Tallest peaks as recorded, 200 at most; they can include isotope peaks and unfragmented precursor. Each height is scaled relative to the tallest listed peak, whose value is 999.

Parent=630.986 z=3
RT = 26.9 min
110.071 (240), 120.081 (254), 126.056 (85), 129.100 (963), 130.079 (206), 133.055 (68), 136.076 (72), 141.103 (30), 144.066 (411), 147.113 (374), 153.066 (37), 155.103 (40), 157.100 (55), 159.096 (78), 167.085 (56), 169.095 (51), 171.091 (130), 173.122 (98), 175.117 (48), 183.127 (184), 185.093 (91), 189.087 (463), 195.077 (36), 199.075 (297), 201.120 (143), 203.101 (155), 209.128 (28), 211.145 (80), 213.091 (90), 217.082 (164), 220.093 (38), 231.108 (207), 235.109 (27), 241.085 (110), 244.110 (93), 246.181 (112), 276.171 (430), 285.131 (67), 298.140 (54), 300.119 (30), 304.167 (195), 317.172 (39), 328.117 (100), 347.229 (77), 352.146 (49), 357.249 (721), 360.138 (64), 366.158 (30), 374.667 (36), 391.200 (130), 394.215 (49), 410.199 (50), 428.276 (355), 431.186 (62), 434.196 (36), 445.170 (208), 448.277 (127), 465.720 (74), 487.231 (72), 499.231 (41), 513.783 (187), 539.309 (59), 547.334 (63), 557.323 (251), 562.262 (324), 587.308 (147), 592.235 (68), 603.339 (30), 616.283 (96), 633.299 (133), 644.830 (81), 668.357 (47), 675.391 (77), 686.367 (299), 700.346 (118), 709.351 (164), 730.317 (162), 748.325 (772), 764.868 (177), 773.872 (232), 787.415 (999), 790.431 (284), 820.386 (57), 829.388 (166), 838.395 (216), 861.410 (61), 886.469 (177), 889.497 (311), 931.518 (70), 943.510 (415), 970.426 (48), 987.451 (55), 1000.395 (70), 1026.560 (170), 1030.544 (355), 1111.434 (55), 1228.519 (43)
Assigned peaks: y1 (147.113), y3 (357.249), y5 (557.323), y6 (686.367), y7 (787.415), y7++ (394.215), y9 (943.510), y10 (1030.544), b1 (157.100), b2 (304.167), b3 (391.200), b5 (562.262), b6 (633.299), b7 (748.325), b8 (861.410), y5-H2O (539.309), y6-H2O (668.357), b4-H2O (487.231), b6-NH3 (616.283), b7-H2O (730.317), b10-H2O (987.451), a1 (129.100), a2 (276.171), AP-CO internal (141.103), AP internal (169.095), PL internal (211.145), FS internal (235.109), EAP internal (298.140), TEE internal (360.138), imm(F) (120.081)
Shortlist:
1) [Carbamidomethyl]-VFSNGADLSGVTEEAPLK [85%]
Theoretical neutral mass: 1889.9371 Da
Intensity explained: 48%
Bond coverage: 13 of 17
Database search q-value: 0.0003
Organism: Homo sapiens
Precursor neutral mass: 1889.936 Da

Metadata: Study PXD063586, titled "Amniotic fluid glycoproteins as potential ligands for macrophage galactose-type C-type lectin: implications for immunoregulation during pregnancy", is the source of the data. In terms of species, the sample is from Homo sapiens. Lectin (MGL, WFL, VVL) pull-down from amniotic fluid; TCEP reduction, MMTS alkylation, trypsin digestion; Evosep One with PepSep C18 column (44 or 88 min gradient); Orbitrap Exploris 480, positive mode, DDA top 40, HCD. Sample details: material: amniotic fluid. Digestion enzyme: trypsin. The data come from Orbitrap Exploris 480.